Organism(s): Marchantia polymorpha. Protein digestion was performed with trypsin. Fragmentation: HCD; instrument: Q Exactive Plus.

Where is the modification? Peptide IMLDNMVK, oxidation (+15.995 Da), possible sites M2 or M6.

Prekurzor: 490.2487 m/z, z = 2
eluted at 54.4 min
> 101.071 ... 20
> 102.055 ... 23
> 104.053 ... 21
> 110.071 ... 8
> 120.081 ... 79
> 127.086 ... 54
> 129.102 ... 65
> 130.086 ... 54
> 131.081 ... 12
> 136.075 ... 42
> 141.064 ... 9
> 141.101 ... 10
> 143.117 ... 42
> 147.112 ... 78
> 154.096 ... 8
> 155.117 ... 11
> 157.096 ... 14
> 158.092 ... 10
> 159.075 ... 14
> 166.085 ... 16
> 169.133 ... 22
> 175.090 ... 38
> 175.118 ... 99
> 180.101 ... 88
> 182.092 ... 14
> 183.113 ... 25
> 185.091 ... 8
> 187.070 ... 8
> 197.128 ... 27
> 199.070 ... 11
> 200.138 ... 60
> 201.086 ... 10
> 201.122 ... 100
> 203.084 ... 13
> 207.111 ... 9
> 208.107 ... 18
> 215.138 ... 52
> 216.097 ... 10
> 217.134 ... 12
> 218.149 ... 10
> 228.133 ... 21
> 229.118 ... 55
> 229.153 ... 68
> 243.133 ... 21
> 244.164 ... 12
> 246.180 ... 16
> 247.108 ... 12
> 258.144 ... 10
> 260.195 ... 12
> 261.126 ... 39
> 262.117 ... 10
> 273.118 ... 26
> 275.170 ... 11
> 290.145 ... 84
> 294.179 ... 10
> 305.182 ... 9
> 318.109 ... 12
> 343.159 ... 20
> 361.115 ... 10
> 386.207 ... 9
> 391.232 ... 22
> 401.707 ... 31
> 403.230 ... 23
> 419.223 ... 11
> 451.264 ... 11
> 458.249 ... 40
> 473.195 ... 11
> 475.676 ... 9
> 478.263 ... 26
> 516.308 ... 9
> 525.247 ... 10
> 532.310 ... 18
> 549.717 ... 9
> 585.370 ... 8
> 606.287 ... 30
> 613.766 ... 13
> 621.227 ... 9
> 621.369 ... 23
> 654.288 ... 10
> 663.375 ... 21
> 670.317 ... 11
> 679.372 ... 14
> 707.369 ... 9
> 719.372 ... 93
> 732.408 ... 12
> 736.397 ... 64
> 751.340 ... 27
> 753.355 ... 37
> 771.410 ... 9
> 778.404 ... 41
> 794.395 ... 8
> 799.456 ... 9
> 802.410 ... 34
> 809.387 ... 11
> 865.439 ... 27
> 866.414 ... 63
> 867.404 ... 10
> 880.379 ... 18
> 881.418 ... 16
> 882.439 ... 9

The site that agrees with b2 at 261.126, y5 at 606.287 and y6 at 719.372 is M2 and not M6. It sits on M2: IM[+15.9949]LDNMVK.

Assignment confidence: 90%
Ions assigned: 147.112 y1; 246.180 y2; 606.287 y5; 719.372 y6; 866.414 y7; 261.126 b2; 129.102 y1-H2O; 130.086 y1-NH3; 229.153 y2-NH3; 802.410 y7-CH4SO; 197.128 b2-CH4SO; 670.317 b6-CH4SO; 458.249 p-CH4SO(2+); 104.053 immonium M